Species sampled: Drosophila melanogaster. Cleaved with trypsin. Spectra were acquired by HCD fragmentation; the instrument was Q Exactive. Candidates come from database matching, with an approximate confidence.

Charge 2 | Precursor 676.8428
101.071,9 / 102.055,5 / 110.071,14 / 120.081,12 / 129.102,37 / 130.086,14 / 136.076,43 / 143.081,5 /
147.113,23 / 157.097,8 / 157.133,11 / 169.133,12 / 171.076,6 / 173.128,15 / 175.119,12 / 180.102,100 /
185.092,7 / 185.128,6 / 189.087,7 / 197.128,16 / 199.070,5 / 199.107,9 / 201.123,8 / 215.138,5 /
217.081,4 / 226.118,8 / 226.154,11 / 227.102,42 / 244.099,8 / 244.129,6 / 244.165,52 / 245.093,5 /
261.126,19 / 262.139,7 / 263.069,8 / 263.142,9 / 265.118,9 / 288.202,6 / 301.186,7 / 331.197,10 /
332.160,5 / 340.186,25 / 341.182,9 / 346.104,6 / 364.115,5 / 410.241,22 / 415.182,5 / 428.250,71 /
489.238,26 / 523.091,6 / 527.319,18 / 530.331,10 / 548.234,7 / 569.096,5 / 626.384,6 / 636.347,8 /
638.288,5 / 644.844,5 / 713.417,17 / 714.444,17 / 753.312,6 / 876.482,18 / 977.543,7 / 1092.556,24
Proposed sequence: IM(ox)N(deam)TYSVVPSPK (0.99)
Chemical formula: C60H97N13O20S; Precursor mass error: +1.3 ppm; Share of listed intensity explained: 45%; Bonds covered: 9 of 11
Fragment assignments:
* 147.11 = y1
* 244.17 = y2
* 331.20 = y3
* 428.25 = y4
* 527.32 = y5
* 626.38 = y6
* 713.42 = y7
* 876.48 = y8
* 1092.56 = y10
* 261.13 = b2
* 129.10 = y1-18
* 130.09 = y1-17
* 226.15 = y2-18
* 410.24 = y4-18
* 197.13 = b2-64
* 644.84 = precursor-64^2
* 346.10 = int(M(ox)N(deam)T-18)
* 364.12 = int(M(ox)N(deam)T)
* 136.08 = imm(Y)